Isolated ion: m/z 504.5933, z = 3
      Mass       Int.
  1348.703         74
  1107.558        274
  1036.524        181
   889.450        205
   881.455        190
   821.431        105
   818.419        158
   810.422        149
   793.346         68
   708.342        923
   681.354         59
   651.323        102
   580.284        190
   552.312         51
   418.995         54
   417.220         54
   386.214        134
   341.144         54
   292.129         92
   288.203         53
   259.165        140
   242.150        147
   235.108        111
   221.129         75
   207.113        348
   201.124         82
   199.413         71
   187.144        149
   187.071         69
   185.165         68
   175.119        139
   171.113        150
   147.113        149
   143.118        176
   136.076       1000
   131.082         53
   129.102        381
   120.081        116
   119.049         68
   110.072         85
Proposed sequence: YAGIAFAHENYKK, probability 0.99
Modified residues: none | Chemical formula: C71H102N18O19 | Mass error: +0.8 ppm | Bonds covered: 10 of 12 | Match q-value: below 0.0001 | From protein: Isoamylase (FUT82_11675, A0A0B7GW60) | Neutral mass: 1510.758 Da | Order not fixed by the main ion series: N10-K12
Ions assigned: imm(Y) (136.076), y1-H2O (129.102), a2 (207.113), y9 (1107.558), y7 (889.450), y8 (1036.524), int GI-CO (143.118), y6 (818.419), int GI (171.113), y1 (147.113), int AGI (242.150), imm(F) (120.081), b2 (235.108), b3 (292.129), imm(H) (110.072), y12 (1348.703), y5 (681.354), y4 (552.312)
Likely co-fragmented peptide: ADLGAYQNR/2 at m/z 504.25, with y1 (175.119), b2 (187.071), y3 (417.220), y4 (580.284), y5 (651.323), y6 (708.342), y7 (821.431)

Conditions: Sample details: organism: Treponema phagedenis; material: cell pellet. For digestion, trypsin was used. MS/MS acquired on Q Exactive.